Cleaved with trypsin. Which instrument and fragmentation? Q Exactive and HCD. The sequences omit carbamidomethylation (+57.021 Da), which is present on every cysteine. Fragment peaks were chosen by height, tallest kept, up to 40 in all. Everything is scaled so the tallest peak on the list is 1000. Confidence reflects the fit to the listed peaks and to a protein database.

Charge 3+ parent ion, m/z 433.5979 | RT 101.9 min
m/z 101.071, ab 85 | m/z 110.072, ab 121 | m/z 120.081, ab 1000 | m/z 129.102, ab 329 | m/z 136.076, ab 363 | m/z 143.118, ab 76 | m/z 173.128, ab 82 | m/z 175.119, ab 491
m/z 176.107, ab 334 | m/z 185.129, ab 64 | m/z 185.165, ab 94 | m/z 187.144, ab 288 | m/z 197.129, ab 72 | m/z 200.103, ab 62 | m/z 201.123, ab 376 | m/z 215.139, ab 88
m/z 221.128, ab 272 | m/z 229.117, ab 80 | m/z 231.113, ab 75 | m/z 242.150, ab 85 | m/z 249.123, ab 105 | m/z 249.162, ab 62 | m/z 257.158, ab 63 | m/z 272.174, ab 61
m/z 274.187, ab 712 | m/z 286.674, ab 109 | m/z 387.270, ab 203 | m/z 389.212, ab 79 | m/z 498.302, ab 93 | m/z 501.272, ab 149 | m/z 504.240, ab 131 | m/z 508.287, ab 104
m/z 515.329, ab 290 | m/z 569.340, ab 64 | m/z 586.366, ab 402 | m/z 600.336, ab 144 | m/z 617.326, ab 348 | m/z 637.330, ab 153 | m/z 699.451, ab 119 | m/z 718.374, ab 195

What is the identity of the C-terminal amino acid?
Arginine, i.e. R.

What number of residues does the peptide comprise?
Residue count: 12.

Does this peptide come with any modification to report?
No, there is none to report.

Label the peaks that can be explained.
{"175.119": "y1", "274.187": "y2", "387.270": "y3", "515.329": "y4", "586.366": "y5", "699.451": "y6", "600.336": "b6", "257.158": "y2-NH3", "498.302": "y4-NH3", "569.340": "y5-NH3", "129.102": "a2", "101.071": "imm Q"}

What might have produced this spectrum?
VGKDTVLAQIVR
P(correct): 99%
Other possibilities: -